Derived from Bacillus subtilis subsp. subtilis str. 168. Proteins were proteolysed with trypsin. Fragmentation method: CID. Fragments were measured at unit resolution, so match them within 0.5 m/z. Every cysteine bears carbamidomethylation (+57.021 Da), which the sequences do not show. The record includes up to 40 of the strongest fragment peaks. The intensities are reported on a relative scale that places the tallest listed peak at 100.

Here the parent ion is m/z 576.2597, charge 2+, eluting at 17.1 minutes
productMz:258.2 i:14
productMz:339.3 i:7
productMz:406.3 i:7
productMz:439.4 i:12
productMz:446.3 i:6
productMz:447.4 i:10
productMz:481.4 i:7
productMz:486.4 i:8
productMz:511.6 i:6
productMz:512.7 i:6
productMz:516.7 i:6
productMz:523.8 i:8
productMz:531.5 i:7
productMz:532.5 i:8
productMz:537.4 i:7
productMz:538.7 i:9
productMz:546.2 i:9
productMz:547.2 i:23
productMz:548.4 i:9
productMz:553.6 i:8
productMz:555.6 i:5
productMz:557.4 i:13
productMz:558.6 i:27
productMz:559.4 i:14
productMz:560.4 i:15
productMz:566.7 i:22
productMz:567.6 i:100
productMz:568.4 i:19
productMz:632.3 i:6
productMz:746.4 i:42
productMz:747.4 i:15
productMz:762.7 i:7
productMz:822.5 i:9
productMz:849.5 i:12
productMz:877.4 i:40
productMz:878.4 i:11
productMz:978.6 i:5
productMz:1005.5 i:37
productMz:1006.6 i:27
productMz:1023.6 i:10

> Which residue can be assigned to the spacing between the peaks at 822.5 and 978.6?
The observed gap, 156.1, agrees with the residue mass of arginine (R), 156.1.

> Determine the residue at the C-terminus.
Lysine, symbol K.

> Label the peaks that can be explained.
406.3 y_3 +MQK; 822.5 y_8; 978.6 y_9 +R; 632.3 b_6; 746.4 b_7 +N; 877.4 b_8 +M; 439.4 b_8^2; 1005.5 b_9 +Q; 258.2 y_2-NH3; 560.4 y_5-NH3; 557.4 b_5-H2O; 849.5 a_8; 567.6 p-H2O^2; 747.4 b_7+i; 878.4 b_8+i; 1006.6 b_9+i

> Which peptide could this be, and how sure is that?
[+42.0106]-MRGGMGNMQK
ID confidence: 0.99

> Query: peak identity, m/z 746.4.
Ion: b_7. m/z: 746.4. Corresponds to the first 7 residues (MRGGMGN), charge 1+.

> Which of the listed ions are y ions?
y3, y8 and y9.

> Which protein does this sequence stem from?
Nucleoid-associated protein YaaK (yaaK, P24281), residues 1 to 10.

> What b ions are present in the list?
b6, b7, b8 and b9.